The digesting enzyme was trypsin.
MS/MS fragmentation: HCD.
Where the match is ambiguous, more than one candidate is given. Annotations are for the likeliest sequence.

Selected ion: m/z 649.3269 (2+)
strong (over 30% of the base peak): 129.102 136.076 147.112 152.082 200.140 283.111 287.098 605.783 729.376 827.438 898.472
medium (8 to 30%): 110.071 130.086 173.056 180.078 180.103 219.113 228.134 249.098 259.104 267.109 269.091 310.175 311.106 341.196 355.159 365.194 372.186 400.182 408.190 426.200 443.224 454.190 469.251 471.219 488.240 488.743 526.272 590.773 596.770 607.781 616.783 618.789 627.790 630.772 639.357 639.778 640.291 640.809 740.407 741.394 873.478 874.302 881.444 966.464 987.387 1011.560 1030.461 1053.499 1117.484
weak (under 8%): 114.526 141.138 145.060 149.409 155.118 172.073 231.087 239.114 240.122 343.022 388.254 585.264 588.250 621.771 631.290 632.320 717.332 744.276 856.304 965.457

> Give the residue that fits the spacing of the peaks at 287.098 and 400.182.
The gap comes to 113.084. The residue that fits is leucine or isoleucine (L/I), residue mass 113.084.

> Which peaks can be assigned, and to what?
{"Imm-H": 110.071, "y1-H2O": 129.102, "y1-NH3": 130.086, "a2": 145.060, "y1": 147.112, "b2": 173.056, "a3": 259.104, "b3-H2O": 269.091, "b3": 287.098, "y2": 341.196, "a4": 372.186, "b4": 400.182, "a5": 443.224, "b5-NH3": 454.190, "y3": 469.251, "b5": 471.219, "y4": 526.272, "y5": 639.357, "parent-NH3++": 640.809, "y6": 740.407, "y7": 827.438, "y8-NH3": 881.444, "y8": 898.472, "y9": 1011.560}

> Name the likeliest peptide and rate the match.
* DGNLASTLGQH[Carbamidomethyl]K, fairly high, 90%

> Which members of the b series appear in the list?
b2, b3, b4 and b5.

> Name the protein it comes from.
F-box-like/WD repeat-containing protein TBL1X (Tbl1x, Q9QXE7), residues 268 to 279 (other genes whose proteins hold it: 1).